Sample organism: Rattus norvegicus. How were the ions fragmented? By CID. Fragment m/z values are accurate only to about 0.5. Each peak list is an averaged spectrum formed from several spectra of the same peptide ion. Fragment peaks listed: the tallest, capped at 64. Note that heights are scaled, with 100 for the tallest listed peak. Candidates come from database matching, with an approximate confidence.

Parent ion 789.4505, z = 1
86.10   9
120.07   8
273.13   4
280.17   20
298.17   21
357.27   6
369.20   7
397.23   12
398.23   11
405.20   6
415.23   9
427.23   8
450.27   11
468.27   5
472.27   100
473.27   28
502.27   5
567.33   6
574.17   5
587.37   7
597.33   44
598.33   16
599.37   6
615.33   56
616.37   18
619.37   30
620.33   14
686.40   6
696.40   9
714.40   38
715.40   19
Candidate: AVFPSIVG
Confidence: 99%
Mods: none | Molecular formula: C38H60N8O10 | Monoisotopic mass: 788.4432 Da | Intensity explained: 76% | Residues whose order the peaks leave open: A1-V2
Annotated peaks:
86.10   9 "?"
120.07   8 "?"
273.13   4 "?"
280.17   20 "?"
298.17   21 "?"
357.27   6 "?"
369.20   7 "?"
397.23   12 "b4-H2O"
398.23   11 "?"
405.20   6 "?"
415.23   9 "b4"
427.23   8 "?"
450.27   11 "?"
468.27   5 "?"
472.27   100 "y5"
473.27   28 "y5 iso1"
502.27   5 "b5"
567.33   6 "?"
574.17   5 "?"
587.37   7 "a6"
597.33   44 "b6-H2O"
598.33   16 "b6-H2O iso1"
599.37   6 "?"
615.33   56 "b6"
616.37   18 "b6 iso1"
619.37   30 "y6"
620.33   14 "y6 iso1"
686.40   6 "a7"
696.40   9 "b7-H2O"
714.40   38 "b7"
715.40   19 "b7 iso1"